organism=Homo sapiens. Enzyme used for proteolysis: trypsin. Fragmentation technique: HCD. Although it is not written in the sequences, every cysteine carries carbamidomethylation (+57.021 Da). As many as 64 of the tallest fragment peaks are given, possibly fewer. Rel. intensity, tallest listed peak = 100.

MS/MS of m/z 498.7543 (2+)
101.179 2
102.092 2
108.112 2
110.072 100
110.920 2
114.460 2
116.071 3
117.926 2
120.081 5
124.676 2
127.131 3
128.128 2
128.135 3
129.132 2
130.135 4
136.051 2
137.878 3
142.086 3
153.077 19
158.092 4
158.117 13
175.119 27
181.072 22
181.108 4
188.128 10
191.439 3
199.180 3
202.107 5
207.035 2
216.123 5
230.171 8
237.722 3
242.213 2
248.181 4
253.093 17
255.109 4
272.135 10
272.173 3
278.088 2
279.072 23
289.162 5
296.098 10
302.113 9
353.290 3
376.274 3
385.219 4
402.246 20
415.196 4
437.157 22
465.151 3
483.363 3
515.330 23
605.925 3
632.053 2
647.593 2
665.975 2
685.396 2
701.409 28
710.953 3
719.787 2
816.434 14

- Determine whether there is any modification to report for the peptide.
  Yes. Modification entry: carbamylation on the N-terminus.

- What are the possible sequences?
  (carb)-HDWIINR
Conf.: very strong

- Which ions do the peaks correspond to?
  [(110.072, "imm. H"), (701.409, "y5+"), (175.119, "y1+"), (515.330, "y4+"), (181.072, "b1+"), (402.246, "y3+"), (153.077, "a1+"), (816.434, "y6+"), (272.135, "y2-NH3+"), (296.098, "b2+"), (302.113, "internal-DW"), (289.162, "y2+"), (158.092, "y1-NH3+"), (385.219, "y3-NH3+"), (415.196, "internal-DWI"), (278.088, "b2-H2O+")]

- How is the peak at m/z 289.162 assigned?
  m/z 289.162, ion y2+, the last 2 residues (NR), charge 1+.

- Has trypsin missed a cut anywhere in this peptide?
  None present.